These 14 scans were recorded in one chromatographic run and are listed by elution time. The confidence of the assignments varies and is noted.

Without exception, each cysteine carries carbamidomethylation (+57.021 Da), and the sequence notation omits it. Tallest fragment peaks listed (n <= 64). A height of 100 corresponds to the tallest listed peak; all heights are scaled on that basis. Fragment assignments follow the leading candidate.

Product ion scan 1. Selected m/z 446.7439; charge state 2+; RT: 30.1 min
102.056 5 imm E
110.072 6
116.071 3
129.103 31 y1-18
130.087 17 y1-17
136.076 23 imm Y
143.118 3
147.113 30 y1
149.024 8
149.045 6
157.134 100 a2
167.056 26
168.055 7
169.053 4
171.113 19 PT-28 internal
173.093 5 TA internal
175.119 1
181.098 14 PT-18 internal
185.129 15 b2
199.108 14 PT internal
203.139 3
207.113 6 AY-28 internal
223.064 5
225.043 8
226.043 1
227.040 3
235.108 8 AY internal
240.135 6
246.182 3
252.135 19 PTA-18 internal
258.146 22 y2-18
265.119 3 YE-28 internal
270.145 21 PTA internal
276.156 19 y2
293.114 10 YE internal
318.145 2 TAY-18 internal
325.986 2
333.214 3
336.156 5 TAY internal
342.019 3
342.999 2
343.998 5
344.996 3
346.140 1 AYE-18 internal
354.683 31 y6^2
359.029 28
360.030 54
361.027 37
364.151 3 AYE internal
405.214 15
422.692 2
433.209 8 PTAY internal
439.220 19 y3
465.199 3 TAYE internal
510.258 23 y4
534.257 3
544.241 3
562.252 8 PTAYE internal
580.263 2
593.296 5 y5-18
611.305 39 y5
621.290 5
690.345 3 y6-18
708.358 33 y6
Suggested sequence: ALPTAYEK
Est. probability: 0.99
Cleavages seen: 6 of 7

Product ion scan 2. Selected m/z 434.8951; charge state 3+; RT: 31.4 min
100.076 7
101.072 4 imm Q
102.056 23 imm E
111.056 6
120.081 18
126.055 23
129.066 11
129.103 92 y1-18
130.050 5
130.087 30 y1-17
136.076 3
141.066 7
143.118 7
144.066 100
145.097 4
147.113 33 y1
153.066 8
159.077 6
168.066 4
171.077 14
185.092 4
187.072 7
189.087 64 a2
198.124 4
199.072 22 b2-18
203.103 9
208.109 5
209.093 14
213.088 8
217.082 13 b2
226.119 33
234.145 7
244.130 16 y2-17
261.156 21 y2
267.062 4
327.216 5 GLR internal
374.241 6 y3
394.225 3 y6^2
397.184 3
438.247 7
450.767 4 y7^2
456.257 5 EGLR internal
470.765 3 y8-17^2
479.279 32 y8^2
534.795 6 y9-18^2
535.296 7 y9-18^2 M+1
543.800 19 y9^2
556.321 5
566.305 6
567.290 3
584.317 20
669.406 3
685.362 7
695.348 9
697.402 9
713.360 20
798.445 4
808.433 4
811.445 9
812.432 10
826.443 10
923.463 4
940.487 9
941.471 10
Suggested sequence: DTEGLRQELNK
Est. probability: 0.99
Cleavages seen: 7 of 10

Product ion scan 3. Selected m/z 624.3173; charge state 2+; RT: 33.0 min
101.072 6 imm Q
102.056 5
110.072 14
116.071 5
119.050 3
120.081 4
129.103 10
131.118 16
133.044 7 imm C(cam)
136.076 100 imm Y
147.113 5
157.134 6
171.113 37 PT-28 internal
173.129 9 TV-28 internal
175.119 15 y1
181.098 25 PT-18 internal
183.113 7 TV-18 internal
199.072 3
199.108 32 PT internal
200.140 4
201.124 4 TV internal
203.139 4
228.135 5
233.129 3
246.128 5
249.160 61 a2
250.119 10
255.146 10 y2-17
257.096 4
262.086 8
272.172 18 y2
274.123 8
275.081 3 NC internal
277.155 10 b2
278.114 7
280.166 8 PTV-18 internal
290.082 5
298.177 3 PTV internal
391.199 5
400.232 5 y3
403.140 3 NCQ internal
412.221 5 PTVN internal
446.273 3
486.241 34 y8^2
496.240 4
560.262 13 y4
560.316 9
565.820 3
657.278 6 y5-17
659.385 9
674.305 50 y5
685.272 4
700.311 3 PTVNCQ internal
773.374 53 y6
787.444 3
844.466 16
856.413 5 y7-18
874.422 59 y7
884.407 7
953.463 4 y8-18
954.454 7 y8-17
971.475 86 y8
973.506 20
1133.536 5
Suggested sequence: IYPTVNCQPR
Est. probability: 0.99
Cleavages seen: 8 of 9

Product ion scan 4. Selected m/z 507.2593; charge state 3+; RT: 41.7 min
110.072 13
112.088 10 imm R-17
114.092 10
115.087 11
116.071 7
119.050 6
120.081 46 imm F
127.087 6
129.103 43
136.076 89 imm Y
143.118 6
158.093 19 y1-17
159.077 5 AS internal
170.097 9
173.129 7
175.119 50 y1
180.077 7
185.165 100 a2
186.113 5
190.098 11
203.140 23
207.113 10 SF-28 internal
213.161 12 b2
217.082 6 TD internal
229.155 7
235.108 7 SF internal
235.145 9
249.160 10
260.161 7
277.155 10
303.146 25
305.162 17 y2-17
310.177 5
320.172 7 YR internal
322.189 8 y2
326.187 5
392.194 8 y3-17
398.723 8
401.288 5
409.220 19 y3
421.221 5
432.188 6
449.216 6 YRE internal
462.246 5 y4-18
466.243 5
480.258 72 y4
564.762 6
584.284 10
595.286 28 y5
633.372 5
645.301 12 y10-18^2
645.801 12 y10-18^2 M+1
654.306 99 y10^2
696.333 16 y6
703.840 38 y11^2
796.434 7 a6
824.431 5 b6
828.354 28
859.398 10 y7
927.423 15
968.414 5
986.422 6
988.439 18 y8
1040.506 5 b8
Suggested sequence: LVYREYTDASFR
Est. probability: 0.99
Cleavages seen: 10 of 11

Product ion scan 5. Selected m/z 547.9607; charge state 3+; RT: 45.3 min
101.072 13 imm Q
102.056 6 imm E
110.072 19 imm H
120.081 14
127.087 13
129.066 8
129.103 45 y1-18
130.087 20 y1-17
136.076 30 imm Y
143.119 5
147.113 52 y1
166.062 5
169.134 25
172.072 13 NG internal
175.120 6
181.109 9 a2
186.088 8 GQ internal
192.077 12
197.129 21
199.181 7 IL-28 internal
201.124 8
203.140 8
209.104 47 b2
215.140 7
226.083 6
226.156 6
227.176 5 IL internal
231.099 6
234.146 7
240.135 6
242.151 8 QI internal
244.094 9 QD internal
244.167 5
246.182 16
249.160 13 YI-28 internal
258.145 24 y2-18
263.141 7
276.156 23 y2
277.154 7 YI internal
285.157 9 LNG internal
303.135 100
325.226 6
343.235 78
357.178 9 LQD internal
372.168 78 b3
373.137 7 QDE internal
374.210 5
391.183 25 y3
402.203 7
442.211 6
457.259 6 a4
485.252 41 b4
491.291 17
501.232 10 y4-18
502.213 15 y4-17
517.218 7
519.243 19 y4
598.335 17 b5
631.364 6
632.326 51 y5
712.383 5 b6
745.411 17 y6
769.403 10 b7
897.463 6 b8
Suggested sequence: AHYILNGQILQDEK
Est. probability: 0.99
Cleavages seen: 12 of 13

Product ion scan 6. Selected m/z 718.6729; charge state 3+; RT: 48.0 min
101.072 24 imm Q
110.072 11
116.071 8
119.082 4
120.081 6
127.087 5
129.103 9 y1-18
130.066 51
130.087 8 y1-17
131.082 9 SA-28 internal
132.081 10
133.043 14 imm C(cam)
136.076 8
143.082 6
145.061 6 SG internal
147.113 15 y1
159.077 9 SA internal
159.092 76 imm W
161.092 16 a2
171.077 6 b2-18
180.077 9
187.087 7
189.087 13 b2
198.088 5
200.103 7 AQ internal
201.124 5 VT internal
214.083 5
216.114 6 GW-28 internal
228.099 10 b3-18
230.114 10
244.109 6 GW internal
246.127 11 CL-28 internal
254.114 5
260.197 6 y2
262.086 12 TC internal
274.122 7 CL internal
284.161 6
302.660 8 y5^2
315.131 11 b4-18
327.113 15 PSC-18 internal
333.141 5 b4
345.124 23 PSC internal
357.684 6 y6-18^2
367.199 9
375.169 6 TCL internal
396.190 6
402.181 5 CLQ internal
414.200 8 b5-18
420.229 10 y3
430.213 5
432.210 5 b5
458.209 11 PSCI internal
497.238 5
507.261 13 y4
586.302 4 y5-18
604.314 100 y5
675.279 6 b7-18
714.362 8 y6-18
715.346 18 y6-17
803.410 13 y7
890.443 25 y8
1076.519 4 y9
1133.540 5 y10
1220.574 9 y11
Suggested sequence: TSGSVTCLQSGWSAQPSCIK
Est. probability: 0.99
Cleavages seen: 13 of 19

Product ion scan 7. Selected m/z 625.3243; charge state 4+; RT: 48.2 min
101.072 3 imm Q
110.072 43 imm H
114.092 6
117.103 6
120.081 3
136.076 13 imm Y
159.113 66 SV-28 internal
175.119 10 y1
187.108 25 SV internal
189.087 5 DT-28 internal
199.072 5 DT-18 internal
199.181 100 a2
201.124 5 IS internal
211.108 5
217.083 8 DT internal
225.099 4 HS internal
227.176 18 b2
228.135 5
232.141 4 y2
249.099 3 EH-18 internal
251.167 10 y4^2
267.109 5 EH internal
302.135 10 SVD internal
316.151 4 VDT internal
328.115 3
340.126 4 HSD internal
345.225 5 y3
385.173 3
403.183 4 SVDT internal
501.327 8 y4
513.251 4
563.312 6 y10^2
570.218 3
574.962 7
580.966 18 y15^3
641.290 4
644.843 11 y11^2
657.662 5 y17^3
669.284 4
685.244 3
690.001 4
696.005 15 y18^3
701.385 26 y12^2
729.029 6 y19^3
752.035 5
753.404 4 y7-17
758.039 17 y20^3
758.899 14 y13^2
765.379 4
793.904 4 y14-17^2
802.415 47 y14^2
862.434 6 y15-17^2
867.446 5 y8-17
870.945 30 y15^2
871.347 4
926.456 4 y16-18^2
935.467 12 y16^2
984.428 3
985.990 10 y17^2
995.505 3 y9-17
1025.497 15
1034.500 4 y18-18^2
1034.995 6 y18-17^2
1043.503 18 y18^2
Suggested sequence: LISVDTEHSDIYLQNGPDRIGR
Est. probability: 0.99
Cleavages seen: 15 of 21

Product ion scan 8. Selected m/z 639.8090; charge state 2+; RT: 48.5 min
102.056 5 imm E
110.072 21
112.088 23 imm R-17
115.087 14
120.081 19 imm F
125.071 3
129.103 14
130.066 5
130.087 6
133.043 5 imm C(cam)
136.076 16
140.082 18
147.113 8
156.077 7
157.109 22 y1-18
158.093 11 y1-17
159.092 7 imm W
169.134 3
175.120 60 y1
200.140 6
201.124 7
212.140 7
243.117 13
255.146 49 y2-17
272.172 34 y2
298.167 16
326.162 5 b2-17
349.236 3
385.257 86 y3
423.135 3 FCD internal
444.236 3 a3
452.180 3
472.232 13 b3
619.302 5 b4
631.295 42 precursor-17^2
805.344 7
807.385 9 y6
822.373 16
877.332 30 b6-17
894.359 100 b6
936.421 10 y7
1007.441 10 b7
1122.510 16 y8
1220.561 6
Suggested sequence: RWEFCDIPR
Est. probability: 0.99
Cleavages seen: 7 of 8

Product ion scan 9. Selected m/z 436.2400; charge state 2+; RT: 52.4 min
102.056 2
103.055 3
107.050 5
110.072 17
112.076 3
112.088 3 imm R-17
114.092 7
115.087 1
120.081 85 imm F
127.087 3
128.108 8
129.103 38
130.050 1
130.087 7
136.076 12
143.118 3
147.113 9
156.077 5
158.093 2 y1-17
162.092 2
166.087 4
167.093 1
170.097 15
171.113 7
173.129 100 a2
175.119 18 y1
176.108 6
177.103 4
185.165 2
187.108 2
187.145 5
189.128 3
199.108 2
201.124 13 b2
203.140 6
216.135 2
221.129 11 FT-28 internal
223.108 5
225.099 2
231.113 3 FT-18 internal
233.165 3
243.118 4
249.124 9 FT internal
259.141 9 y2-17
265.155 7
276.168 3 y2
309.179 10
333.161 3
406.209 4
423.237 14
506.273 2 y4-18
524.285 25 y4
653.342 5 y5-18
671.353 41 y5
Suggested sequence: ISFFTTR
Est. probability: 0.75
Other candidates: ISFTFTR (0.15)
Two adjacent residues could be the other way round.

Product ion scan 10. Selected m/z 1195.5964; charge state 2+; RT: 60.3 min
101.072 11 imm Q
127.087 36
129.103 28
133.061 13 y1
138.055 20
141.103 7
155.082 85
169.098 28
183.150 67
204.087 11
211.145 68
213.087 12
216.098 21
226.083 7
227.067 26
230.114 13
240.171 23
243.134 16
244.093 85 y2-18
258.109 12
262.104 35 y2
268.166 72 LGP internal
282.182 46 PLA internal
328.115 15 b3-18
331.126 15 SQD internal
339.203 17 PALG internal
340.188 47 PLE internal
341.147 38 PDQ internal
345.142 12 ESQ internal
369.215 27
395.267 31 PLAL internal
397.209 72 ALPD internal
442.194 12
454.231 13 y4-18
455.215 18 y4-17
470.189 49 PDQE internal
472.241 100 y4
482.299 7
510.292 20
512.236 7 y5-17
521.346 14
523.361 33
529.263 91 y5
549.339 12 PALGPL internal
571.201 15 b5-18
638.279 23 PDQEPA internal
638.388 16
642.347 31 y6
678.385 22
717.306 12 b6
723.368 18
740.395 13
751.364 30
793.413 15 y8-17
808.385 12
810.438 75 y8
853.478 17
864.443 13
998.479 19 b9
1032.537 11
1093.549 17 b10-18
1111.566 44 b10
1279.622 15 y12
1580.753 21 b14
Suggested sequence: EESQDKPLALPDQEPALGPLEN
Est. probability: 0.90
Cleavages seen: 9 of 21

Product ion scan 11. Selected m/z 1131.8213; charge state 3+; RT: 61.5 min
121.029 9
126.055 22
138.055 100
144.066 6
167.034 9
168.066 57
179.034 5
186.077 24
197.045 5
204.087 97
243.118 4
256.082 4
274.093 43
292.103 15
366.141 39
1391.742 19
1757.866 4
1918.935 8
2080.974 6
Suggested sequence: not identified

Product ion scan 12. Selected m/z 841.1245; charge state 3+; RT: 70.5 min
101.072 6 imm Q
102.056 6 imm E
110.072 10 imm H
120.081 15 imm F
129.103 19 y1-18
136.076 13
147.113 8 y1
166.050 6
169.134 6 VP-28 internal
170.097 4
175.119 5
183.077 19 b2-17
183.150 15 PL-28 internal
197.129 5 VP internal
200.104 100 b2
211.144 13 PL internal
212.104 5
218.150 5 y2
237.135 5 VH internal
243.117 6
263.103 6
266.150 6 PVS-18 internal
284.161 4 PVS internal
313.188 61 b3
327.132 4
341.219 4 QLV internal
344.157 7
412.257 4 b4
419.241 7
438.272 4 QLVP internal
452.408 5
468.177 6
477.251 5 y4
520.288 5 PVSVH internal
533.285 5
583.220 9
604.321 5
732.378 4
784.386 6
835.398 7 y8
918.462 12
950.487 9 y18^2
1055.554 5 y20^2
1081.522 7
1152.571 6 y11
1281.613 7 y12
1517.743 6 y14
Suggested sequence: AQLVPLPVSVHVEFAVAATDCVAK
Est. probability: 0.90
Cleavages seen: 11 of 23

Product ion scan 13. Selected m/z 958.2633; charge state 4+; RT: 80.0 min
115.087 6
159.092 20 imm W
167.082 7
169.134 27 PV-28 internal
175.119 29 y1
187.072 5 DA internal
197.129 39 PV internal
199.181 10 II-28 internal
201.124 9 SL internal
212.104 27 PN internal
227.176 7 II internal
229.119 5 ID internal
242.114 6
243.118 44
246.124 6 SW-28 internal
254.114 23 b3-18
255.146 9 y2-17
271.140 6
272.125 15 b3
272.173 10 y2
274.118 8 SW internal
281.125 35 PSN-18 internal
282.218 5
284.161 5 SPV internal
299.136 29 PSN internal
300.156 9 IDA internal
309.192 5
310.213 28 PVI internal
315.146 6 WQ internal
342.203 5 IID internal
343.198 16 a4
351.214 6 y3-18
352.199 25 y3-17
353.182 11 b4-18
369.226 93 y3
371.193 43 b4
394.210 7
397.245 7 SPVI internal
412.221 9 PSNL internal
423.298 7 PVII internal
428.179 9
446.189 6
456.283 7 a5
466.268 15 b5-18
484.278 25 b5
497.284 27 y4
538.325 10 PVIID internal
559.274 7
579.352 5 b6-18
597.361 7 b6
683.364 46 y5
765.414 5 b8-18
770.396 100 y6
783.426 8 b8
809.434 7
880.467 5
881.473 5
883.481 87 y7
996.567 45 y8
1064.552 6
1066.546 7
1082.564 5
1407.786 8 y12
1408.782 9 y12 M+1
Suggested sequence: SSPVIIDASTAIDAPSNLHFLATTPNSLLISWQPPR
Est. probability: 0.90
Cleavages seen: 14 of 35

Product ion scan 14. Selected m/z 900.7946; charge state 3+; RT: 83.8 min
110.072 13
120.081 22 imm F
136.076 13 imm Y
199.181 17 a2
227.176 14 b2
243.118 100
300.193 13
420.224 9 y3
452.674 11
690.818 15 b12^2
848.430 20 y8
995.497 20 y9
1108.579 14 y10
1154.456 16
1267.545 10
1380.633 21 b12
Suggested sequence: ILGDMRPGDYFDLVLFGSGVQSWK
Est. probability: 0.90
Cleavages seen: 6 of 23

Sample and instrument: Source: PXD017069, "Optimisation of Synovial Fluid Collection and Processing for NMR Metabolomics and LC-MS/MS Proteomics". Sample source (organism): Equus caballus. Sample conditions: material: synovial fluid; digestion: Lys-C then trypsin. Digestion was done with trypsin. What were the spectra measured on? Q Exactive.